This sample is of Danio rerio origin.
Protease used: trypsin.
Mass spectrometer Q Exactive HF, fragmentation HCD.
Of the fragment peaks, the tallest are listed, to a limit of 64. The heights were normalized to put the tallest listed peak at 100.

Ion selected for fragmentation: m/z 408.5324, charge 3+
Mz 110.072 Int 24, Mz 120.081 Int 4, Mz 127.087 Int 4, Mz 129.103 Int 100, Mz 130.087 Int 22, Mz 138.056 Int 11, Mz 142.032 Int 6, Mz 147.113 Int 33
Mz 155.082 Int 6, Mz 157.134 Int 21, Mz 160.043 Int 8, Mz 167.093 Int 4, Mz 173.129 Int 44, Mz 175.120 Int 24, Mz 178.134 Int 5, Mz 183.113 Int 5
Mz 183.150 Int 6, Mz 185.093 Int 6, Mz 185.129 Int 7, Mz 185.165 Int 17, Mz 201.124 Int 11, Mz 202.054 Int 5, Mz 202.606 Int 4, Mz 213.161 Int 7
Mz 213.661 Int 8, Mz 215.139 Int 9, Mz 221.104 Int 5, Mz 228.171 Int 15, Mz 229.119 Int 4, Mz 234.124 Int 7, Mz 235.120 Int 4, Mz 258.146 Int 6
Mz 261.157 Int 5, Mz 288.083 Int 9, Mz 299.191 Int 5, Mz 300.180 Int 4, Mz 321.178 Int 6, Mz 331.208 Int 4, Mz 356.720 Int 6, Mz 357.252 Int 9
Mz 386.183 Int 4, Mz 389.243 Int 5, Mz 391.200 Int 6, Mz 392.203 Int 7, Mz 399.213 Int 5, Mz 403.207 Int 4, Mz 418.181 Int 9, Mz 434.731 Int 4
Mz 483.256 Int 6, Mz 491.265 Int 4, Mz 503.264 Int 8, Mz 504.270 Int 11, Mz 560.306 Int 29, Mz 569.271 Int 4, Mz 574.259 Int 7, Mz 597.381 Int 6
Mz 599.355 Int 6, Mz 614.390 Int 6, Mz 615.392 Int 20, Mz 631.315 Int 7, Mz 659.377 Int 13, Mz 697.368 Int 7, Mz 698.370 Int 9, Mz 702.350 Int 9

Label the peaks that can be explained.
y1 = 147.113 | y3 = 389.243 | y4 = 504.270 | y7(2+) = 434.731 | y8(2+) = 503.264 | b7(2+) = 418.181 | y1-H2O = 129.103 | y1-NH3 = 130.087 | y2-H2O = 258.146 | y5-H2O(2+) = 300.180 | b2-CH4SO = 155.082 | immonium H = 110.072

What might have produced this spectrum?
AM[Oxidation]HHNIDLEK, high, 99%

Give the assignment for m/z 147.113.
Ion: y1. m/z: 147.113. Corresponds to the last residue (K), charge 1+.

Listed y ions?
y1, y3, y4, y7 and y8.

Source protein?
Aspartate--tRNA ligase, cytoplasmic (dars1, A0AUR8), residues 472 to 481.

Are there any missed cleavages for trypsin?
Zero missed sites.